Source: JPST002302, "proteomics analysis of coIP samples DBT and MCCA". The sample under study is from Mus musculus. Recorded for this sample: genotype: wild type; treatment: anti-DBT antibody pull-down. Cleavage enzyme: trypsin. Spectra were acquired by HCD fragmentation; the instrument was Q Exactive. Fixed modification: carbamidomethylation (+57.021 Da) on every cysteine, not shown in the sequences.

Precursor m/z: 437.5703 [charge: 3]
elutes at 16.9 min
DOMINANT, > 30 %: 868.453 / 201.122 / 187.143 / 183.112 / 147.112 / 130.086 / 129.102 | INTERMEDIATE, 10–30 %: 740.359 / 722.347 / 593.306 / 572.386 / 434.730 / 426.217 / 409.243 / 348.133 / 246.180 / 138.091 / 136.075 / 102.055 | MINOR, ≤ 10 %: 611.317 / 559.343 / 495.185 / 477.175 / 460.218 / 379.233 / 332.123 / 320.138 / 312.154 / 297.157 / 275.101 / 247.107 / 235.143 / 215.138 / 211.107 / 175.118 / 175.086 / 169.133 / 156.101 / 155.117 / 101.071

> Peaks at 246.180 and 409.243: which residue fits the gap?
That is a gap of 163.063, so it matches tyrosine (Y) (residue mass 163.063).

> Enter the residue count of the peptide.
10 residues long.

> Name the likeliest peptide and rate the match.
EVTIKEW(+15.99)YVK - 0.90

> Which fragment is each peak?
a1 = 102.055; y1-H2O = 129.102; y1-NH3 = 130.086; imm(Y) = 136.075; y1 = 147.112; a2 = 201.122; b2-H2O = 211.107; y2 = 246.180; b3-H2O = 312.154; y3 = 409.243; y6-NH3^2 = 426.217; y6^2 = 434.730; KEW(+15.99) internal = 460.218; EW(+15.99)Y-H2O internal = 477.175; EW(+15.99)Y internal = 495.185; y4-H2O = 593.306; y4 = 611.317; y5-H2O = 722.347; y5 = 740.359; y6 = 868.453

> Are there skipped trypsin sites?
1; cleavage was missed after K5.